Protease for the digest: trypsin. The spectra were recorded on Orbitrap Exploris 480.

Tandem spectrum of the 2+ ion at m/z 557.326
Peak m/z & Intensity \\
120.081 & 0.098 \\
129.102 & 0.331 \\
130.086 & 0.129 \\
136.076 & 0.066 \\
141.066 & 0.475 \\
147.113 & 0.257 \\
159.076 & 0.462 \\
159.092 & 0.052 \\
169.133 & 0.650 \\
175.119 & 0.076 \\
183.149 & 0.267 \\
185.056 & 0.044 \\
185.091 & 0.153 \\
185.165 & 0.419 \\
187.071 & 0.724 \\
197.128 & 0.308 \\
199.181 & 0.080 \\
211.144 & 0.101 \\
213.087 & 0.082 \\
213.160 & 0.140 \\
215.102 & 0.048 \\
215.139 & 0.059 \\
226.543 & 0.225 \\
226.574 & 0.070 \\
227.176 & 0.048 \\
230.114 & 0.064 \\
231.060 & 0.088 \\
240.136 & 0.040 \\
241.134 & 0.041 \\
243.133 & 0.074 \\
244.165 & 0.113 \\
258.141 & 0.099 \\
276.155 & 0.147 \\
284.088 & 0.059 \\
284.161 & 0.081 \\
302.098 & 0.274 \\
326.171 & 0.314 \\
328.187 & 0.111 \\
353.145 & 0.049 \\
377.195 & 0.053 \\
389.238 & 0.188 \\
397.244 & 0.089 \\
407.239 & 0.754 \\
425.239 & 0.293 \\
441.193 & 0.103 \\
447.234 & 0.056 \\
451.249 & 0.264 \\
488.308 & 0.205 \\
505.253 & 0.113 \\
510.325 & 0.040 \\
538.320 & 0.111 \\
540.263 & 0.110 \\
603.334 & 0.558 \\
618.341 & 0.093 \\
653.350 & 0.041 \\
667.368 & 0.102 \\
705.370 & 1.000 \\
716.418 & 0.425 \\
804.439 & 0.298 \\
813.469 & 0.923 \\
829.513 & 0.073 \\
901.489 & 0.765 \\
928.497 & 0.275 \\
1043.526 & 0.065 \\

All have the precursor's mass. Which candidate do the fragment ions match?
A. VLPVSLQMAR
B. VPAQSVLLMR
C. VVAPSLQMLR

Which one? A, VLPVSLQMAR.

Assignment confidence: 0.99
Fragment annotation: 175.12 -> y1; 185.17 -> a2; 213.16 -> b2; 284.16 -> int(PVS); 377.20 -> y3; 397.24 -> int(LPVS); 451.25 -> y8^2+; 505.25 -> y4; 618.34 -> y5; 705.37 -> y6; 804.44 -> y7; 901.49 -> y8